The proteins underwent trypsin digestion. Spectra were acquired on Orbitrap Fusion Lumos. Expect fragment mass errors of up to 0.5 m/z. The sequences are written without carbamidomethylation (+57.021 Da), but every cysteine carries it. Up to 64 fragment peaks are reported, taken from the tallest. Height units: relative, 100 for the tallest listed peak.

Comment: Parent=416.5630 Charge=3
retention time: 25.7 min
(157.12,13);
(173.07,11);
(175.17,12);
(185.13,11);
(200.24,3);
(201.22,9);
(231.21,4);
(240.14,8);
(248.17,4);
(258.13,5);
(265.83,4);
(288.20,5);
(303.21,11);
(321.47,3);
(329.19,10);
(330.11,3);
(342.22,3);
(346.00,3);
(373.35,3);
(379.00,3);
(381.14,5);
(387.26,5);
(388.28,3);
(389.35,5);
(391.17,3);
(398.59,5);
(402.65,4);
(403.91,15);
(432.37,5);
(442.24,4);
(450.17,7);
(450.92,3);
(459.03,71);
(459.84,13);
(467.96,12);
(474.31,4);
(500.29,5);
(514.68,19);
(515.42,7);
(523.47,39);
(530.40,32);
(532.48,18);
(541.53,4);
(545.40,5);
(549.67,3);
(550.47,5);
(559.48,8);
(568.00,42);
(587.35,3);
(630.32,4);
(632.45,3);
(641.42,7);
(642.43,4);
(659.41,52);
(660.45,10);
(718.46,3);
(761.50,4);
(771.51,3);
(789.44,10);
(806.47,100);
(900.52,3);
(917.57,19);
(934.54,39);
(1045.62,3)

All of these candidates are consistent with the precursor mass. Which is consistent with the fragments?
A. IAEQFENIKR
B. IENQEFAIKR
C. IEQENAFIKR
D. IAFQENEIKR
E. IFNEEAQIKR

IAEQFENIKR, labeled A.

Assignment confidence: 99%
Identified fragments: {"y6": 806.47, "y7-18(2+)": 459.03, "y5": 659.41, "y9(2+)": 568.00, "y8-18(2+)": 523.47, "y7": 934.54, "y4": 530.40, "y7-17 or a8": 917.57, "y8(2+)": 532.48, "y6(2+)": 403.91, "a2 or y1-18": 157.12, "y1": 175.17, "y7(2+)": 467.96, "y2": 303.21, "b2": 185.13, "y6-17": 789.44, "y5 13C": 660.45, "y5-18": 641.42, "b4": 442.24, "b6": 718.46}